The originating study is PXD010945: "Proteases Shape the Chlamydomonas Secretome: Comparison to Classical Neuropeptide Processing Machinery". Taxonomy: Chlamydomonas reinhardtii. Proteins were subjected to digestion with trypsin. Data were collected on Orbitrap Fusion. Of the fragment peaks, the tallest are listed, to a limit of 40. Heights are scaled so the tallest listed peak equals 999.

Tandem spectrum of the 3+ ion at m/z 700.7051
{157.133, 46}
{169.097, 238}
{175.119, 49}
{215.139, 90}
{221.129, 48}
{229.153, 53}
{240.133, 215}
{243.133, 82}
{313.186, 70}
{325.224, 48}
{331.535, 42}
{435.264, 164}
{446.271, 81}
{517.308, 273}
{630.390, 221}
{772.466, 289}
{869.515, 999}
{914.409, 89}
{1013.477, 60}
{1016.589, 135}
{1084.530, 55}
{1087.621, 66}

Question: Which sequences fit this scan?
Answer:
* ALQLEDEDVAFPAAIAASLR, near certain

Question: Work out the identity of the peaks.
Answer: 869.515 -> y9, 772.466 -> y8, 517.308 -> y5, 169.097 -> int PA, 630.390 -> y6, 240.133 -> int PAA, 435.264 -> y9^2, 1016.589 -> y10, 215.139 -> int LE-28, 914.409 -> b8, 243.133 -> int LE, 446.271 -> y4, 313.186 -> b3, 1087.621 -> y11, 1013.477 -> b9, 175.119 -> y1, 157.133 -> a2

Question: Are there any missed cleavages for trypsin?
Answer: No, none.

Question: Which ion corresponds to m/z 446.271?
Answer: Peak m/z 446.271 -> y4: the last 4 residues (ASLR), charge 1+.

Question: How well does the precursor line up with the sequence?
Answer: From the calculated m/z, 700.7039, an error of +1.7 ppm follows.

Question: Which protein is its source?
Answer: Cilia- and flagella-associated protein 36 (CHLRE_09g395250v5, A0A2K3DD80), residues 168 to 187.